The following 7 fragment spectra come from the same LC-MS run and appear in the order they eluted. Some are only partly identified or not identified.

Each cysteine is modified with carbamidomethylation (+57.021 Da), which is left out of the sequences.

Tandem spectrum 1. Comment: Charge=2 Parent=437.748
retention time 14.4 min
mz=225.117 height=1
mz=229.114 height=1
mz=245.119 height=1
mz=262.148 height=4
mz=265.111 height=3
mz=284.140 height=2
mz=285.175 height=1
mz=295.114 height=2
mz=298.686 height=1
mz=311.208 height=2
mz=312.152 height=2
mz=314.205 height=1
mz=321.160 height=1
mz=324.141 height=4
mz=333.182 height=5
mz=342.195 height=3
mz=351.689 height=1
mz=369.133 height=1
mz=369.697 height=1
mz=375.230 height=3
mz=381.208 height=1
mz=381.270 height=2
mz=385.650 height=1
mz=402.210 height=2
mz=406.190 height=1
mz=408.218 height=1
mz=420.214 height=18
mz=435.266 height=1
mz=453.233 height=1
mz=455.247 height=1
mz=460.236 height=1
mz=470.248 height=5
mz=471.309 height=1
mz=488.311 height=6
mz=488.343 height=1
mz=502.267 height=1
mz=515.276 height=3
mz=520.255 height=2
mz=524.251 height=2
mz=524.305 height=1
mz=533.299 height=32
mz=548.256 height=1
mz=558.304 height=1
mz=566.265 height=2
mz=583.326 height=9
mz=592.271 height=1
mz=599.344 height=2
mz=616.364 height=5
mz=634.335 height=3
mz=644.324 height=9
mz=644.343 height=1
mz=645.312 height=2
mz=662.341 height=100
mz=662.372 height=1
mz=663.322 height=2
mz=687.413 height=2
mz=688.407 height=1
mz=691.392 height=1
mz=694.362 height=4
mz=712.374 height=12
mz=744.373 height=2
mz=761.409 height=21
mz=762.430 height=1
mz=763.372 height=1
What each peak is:
- y2, 262.148
- y3, 333.182
- y4, 420.214
- y5, 533.299
- y6, 662.341
- y7, 761.409
- y7++, 381.208
- b3, 342.195
- y2-NH3, 245.119
- y4-H2O, 402.210
- y6-H2O, 644.324
- y6-NH3, 645.312
- y7-NH3, 744.373
- b5-H2O, 524.305
- a3, 314.205
- internal VE, 229.114
Leading candidate: LVELSASR
Est. probability: 0.98
Calculated mass: 873.4920 Da | Measured neutral mass: 873.481 Da | Order taken from the database: S7-R8

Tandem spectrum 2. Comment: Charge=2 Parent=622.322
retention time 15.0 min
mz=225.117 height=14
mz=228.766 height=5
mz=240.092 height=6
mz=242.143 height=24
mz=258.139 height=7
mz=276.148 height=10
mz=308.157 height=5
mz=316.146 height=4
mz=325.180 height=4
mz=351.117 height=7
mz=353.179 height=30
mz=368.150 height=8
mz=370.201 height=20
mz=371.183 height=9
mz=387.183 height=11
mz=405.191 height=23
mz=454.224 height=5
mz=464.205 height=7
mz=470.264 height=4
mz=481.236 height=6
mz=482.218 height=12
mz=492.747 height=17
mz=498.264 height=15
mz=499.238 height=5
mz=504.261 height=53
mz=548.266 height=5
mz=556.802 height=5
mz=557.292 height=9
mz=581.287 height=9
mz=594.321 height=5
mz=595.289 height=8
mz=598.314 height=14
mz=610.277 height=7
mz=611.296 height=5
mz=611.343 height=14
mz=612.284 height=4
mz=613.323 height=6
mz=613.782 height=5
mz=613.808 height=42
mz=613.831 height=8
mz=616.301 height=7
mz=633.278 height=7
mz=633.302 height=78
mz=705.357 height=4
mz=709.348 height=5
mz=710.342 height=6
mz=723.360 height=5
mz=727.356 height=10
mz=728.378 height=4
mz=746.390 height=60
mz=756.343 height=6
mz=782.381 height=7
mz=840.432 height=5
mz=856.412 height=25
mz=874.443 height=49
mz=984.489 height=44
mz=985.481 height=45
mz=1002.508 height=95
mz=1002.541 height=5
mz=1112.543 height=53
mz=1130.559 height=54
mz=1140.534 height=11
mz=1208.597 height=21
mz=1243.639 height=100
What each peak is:
- y2, 276.148
- y3, 405.191
- y4, 504.261
- y5, 633.302
- y6, 746.390
- y7, 874.443
- y8, 1002.508
- y9, 1130.559
- b2, 242.143
- b3, 370.201
- b4, 498.264
- b5, 611.343
- y2-H2O, 258.139
- y3-H2O, 387.183
- y5-H2O++, 308.157
- y6-H2O, 728.378
- y8-H2O, 984.489
- y8-NH3, 985.481
- y8-H2O++, 492.747
- y9-H2O, 1112.543
- b2-NH3, 225.117
- b3-NH3, 353.179
- b4-NH3, 481.236
- b5-NH3, 594.321
- b6-NH3, 723.360
- a4, 470.264
- prec-H2O++, 613.323
- prec-NH3++, 613.808
- prec, 1243.639
- prec-H2O++ isotope, 613.831
Leading candidate: LQQQLEVEEK
Est. probability: 0.99
Calculated mass: 1242.6456 Da | Measured neutral mass: 1242.629 Da | Order taken from the database: E9-K10

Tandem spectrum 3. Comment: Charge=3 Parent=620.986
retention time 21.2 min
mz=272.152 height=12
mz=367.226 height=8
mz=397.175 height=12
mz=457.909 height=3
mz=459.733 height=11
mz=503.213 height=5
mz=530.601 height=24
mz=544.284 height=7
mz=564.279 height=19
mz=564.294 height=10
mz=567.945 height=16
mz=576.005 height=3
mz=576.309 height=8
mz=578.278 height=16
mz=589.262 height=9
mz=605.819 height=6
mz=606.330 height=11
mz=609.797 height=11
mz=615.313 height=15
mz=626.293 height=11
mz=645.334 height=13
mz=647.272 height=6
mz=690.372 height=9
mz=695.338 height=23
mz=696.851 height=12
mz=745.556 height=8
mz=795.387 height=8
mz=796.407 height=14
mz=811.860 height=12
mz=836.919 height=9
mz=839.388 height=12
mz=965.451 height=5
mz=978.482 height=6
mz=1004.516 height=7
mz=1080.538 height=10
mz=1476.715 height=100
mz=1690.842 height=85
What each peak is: no assignments
Leading candidate: unidentified
Measured neutral mass: 1859.936 Da

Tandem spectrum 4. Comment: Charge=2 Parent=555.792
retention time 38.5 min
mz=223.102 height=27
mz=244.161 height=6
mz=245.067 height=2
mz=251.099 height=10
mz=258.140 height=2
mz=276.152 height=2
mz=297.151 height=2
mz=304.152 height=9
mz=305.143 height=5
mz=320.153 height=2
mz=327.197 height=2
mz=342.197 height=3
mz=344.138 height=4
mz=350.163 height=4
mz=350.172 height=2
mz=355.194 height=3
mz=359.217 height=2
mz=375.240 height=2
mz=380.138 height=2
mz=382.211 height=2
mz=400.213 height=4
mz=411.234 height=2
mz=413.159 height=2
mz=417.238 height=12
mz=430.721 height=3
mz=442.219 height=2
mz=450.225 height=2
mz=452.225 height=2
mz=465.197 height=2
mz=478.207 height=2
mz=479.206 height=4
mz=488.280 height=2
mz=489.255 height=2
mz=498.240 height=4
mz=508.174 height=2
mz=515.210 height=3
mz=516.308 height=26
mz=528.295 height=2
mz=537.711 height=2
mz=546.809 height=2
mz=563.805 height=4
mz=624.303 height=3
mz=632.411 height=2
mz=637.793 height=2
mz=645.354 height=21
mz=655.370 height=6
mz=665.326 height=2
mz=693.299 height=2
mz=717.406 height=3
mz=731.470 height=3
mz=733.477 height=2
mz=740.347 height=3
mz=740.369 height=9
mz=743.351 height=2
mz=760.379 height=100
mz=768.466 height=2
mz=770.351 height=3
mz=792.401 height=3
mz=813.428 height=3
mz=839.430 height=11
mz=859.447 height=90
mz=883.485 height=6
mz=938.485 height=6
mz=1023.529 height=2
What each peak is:
- y2, 276.152
- y6, 740.369
- y7, 839.430
- y8, 938.485
- y2-H2O, 258.140
- y5-H2O, 665.326
- a3, 244.161
Leading candidate: TAVVGYLMEK
Est. probability: 0.55
Measured neutral mass: 1109.569 Da

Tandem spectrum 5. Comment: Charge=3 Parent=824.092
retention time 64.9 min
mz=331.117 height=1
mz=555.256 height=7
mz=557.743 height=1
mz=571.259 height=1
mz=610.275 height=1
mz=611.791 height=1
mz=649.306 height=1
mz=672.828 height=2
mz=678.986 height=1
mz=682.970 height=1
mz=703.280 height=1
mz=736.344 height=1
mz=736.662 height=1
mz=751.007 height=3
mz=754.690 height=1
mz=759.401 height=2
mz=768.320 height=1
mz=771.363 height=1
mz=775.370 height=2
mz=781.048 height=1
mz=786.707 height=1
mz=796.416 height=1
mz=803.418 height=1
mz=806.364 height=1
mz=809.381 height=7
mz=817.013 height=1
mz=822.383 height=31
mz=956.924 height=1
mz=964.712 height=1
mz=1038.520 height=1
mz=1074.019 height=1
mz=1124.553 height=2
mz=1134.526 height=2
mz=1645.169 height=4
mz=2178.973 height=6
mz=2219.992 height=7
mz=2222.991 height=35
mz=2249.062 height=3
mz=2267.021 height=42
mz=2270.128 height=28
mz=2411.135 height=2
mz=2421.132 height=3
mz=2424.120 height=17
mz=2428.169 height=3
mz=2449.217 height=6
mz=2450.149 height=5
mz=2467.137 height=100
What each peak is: no assignments
Leading candidate: unassigned
Measured neutral mass: 2469.254 Da

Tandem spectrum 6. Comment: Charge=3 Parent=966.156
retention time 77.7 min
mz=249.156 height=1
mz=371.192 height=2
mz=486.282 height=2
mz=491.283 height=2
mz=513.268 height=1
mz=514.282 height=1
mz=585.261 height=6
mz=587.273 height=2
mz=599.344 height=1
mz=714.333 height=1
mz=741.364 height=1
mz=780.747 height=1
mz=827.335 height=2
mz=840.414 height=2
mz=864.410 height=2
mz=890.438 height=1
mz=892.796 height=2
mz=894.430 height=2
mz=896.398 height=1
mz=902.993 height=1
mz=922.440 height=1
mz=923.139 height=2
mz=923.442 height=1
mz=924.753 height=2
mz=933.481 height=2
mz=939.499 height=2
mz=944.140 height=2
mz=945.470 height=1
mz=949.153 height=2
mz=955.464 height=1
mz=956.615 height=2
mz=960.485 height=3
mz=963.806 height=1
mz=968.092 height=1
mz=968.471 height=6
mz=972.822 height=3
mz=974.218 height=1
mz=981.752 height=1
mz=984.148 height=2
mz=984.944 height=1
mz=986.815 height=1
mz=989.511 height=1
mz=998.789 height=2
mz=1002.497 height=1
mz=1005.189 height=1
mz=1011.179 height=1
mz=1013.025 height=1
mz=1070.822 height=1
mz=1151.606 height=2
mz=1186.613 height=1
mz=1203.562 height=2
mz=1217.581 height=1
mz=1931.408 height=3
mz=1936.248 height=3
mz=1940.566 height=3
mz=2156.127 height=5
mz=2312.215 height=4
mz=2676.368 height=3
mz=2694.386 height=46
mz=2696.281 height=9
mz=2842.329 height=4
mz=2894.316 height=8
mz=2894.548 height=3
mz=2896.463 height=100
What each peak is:
- y11++, 599.344
- y20, 2156.127
- y22, 2312.215
- y26, 2694.386
- b6, 585.261
- b8, 741.364
- b9, 840.414
- y26-H2O, 2676.368
- prec-NH3+++, 960.485
- prec, 2896.463
Leading candidate: MAPEGVGVVNPAFDVTDHSLVTGIITEK
Est. probability: 0.40
Measured neutral mass: 2895.446 Da

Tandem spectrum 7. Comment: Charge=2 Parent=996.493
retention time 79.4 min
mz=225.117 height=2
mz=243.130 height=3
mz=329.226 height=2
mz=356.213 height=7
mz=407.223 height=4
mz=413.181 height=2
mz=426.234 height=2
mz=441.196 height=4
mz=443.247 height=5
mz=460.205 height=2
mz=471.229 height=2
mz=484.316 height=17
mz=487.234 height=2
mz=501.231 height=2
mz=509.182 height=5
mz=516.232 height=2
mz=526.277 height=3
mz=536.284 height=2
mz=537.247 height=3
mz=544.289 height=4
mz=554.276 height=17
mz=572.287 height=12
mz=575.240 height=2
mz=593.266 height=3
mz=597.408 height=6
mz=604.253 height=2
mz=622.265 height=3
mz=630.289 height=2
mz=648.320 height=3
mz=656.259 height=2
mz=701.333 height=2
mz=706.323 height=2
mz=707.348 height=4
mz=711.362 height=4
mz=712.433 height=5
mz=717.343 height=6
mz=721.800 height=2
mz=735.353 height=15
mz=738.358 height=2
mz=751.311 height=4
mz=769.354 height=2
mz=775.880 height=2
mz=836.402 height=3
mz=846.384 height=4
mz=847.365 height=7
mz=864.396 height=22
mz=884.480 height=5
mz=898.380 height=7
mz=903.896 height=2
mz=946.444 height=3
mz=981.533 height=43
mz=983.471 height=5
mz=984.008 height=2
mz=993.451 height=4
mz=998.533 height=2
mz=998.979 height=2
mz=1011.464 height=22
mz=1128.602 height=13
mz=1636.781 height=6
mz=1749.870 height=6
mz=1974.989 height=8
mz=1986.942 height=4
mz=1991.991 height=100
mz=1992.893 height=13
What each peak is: no assignments
Leading candidate: unidentified
Measured neutral mass: 1990.971 Da

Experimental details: The peptides come from proteins digested with trypsin.